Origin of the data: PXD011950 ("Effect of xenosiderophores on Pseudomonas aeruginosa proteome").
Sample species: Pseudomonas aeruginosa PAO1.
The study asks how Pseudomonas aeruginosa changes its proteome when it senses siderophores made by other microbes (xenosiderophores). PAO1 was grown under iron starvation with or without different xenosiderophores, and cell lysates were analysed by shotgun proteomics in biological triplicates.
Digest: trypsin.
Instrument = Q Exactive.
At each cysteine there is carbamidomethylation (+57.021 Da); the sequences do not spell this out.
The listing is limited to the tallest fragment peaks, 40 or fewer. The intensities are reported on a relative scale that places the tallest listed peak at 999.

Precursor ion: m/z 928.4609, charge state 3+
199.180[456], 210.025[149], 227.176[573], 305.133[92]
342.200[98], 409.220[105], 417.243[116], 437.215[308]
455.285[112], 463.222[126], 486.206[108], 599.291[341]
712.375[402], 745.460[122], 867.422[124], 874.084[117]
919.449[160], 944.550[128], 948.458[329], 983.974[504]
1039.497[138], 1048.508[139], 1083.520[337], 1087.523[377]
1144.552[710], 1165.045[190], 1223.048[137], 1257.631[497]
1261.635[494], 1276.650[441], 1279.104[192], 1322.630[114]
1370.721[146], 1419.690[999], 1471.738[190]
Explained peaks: y3 at 417.243 | y6 at 745.460 | y8 at 944.550 | y11 at 1261.635 | y17^2 at 948.458 | y18^2 at 983.974 | y20^2 at 1083.520 | y21^2 at 1165.045 | y23^2 at 1279.104 | b2 at 227.176 | b4 at 455.285 | y19-17^2 at 1039.497 | a2 at 199.180 | internal LLD at 342.200
Proposed sequence: LLLDYAQAYNSGNVSDDQASKLIER - fairly high, 90%
Modified residues: none | Formula: C120H191N33O43 | Calculated monoisotopic mass: 2782.3774 Da | Mass error: -5.9 ppm | Share of listed intensity explained: 40% | Protein match: Transcriptional regulator (CAZ10_33105, A0A071L5M7) | Taxon: Pseudomonas aeruginosa | Precursor neutral mass: 2782.361 Da | Order not fixed by the main ion series: L3-D4, A6-Q7, Y9-V14, S15-D17, Q18-A19, S20-L22, I23-R25